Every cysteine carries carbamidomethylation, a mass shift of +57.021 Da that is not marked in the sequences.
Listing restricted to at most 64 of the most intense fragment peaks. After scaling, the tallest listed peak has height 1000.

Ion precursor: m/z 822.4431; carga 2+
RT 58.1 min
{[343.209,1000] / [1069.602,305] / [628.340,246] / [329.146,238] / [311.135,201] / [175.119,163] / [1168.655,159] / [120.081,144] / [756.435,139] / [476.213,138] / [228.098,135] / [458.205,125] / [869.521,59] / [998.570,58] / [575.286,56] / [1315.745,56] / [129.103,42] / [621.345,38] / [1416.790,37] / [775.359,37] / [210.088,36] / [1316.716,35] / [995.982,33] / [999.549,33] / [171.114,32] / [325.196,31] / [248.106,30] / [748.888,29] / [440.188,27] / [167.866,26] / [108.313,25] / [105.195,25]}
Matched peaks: {"y1 +R": 175.119, "y3 +PA": 343.209, "y6 +GLD": 628.340, "y7 +K": 756.435, "y8 +L": 869.521, "y9 +E": 998.570, "y10 +A": 1069.602, "y11 +V": 1168.655, "y12 +F": 1315.745, "y13 +T": 1416.790, "b2 +(+42.01)-AN": 228.098, "b3 +T": 329.146, "b4 +F": 476.213, "b5 +V": 575.286, "b7 +AE": 775.359, "y3-H2O": 325.196, "b2-H2O": 210.088, "b3-H2O": 311.135, "b4-H2O": 458.205, "int. VA": 171.114, "imm(F)": 120.081}
Sequence: (+42.01)-ANTFVAELKGLDPAR - 0.85
Calculated mass: 1642.8679 Da
Backbone bonds with an ion: 10 of 14
Species: Homo sapiens
Order taken from the database: A1-N2, G10-D12, P13-A14

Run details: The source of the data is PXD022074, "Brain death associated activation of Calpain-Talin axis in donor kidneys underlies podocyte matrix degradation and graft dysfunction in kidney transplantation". Taxon: Homo sapiens. Sample conditions: run type: fraction series; material: kidney cortex biopsy, pooled; fraction: gel slice 17. Enzymatic digestion was performed using trypsin. Note that the instrument was Q Exactive HF.